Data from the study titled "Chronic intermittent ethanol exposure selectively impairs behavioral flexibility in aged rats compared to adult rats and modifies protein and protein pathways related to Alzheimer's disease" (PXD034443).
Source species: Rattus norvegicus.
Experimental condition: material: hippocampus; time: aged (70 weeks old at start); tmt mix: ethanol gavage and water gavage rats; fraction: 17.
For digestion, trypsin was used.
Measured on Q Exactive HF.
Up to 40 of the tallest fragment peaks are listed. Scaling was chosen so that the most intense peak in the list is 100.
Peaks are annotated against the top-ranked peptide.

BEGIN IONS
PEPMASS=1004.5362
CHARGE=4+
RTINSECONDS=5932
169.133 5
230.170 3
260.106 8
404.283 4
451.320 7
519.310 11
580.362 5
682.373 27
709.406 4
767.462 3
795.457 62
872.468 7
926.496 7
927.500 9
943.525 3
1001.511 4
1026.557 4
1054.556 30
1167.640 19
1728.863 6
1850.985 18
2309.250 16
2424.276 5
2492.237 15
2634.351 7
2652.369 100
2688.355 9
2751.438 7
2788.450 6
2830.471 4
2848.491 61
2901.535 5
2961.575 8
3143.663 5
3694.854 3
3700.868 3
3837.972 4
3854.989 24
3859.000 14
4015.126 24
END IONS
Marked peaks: y(1) = 451.320 | y(2) = 580.362 | y(3) = 709.406 | y(4) = 872.468 | y(5) = 1001.511 | y(15) = 2424.276 | y(17) = 2652.369 | y(18) = 2751.438 | y(19) = 2848.491 | y(20) = 2961.575 | b(1) = 404.283 | b(2) = 519.310 | b(3) = 682.373 | b(4) = 795.457 | b(5) = 926.496 | b(6) = 1054.556 | b(7) = 1167.640 | b(12) = 1728.863 | b(19) = 2788.450 | b(20) = 2901.535 | b(22) = 3143.663 | y(17)-H2O = 2634.351 | y(19)-H2O = 2830.471 | a(4) = 767.462 | a(6) = 1026.557 | parent = 4015.126 | MQ internal = 260.106
Top candidate: [+304.2071]-VDYIMQLPVPMDAALNK[+304.2071]EELLEYEEK[+304.2071] with a sodium ion in place of a proton (+21.982 Da); the site is not settled
Confidence in the match: probable, 90%
From protein: Ubiquitin carboxyl-terminal hydrolase (Usp5, A6ILL7)
Species: Rattus norvegicus